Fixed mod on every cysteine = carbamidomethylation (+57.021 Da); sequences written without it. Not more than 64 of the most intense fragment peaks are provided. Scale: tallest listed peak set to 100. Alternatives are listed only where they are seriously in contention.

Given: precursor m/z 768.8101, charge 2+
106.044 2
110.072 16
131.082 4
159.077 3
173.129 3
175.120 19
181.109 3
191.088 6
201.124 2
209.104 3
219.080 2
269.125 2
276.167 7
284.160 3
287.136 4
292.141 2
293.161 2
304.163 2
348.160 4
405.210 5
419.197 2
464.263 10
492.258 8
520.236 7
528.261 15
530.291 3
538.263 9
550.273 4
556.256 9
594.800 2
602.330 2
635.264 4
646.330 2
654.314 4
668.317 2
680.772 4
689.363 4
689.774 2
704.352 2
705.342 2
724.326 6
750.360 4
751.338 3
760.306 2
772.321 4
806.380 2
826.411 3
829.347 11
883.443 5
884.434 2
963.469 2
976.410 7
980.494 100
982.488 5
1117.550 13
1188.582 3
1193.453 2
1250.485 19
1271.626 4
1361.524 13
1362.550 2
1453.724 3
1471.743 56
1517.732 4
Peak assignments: y1 (175.12), y2 (276.17), y3 (405.21), y4 (520.24), y5 (635.26), y6 (772.32), y7 (829.35), y8 (976.41), y10 (1193.45), y11 (1250.49), y12++ (689.77), b2 (159.08), b3 (287.14), y12-NH3 (1361.52), y12-H2O++ (680.77), b3-H2O (269.13), a2 (131.08), prec-NH3++ (760.31), H immonium (110.07)
Best hit: SAQGGCFGHDDETR, 0.99
Modified residues: only the fixed ones; Molecular formula: C60H89N21O25S; Precursor mass error: -0.2 ppm; Cleavages seen: 11 of 13; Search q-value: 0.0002; From protein: Trypsin (SRIMR7_41305, A0ABY3ZE55); Residues: 220-233; Neutral mass: 1535.606 Da; Order taken from the database: S1-A2, G5-C6

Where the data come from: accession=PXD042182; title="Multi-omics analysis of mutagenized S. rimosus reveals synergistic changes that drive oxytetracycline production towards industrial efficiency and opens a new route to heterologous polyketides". organism=Streptomyces rimosus subsp. rimosus. Sample details: material: cells. Digestion was done with trypsin. Spectrometer: Q Exactive HF. Multiply charged fragments may be listed at their singly charged m/z, since the data were charge-deconvoluted.